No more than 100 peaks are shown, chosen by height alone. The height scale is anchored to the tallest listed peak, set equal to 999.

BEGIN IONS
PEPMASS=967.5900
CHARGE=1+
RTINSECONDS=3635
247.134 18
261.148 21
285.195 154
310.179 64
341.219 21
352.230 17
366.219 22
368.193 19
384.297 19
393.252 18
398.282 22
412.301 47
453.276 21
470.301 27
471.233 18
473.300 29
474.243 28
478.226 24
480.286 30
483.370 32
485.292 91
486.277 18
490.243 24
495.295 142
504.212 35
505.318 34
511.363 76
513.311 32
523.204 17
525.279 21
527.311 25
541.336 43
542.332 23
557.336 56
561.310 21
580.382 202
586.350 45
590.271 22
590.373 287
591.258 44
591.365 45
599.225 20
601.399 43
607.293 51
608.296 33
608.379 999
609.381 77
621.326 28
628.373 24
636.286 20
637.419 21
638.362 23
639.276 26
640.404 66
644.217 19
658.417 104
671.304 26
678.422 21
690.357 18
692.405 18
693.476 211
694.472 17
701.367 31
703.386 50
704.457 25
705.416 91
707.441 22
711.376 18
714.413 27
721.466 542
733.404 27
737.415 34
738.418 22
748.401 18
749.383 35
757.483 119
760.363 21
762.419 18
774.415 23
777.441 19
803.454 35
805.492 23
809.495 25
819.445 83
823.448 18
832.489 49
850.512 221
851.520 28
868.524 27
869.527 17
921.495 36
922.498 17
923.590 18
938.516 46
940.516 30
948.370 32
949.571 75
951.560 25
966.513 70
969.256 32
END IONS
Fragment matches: 247.134: y2, 473.300: y4, 601.399: y5, 658.417: y6, 757.483: y7, 310.179: b3, 495.295: b5, 608.379: b6, 721.466: b7, 850.512: b8, 640.404: y6-18, 590.373: b6-18, 591.365: b6-17, 832.489: b8-18, 580.382: a6, 693.476: a7, 949.571: parent-18, 285.195: VGK internal, 398.282: VGKL internal, 412.301: GKLI internal, 609.381: b6 isotope, 694.472: a7 isotope, 851.520: b8 isotope
Match: (pyro)-QVVGKLIEV, probability 99%
Mods: cyclisation to pyroglutamate on the N-terminus; Formula: C45H78N10O13; Monoisotopic mass: 966.5750 Da; Precursor error: +8.0 ppm; Backbone bonds with an ion: 7 of 8; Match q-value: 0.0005; Source protein: DNA topoisomerase 2-beta (TOP2B, Q02880); Location: 353-361; Taxon: Homo sapiens; Neutral mass: 966.583 Da

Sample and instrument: In terms of species, the sample is from Homo sapiens. Conditions of this sample: material: pancreatic islets; clinical group: non-diabetic donor; treatment: none (untreated); extract: HLA class I-bound peptides (W6/32 immunoprecipitation). The peptides under study were measured in the absence of a protease digestion step. Analysis was carried out on timsTOF SCP.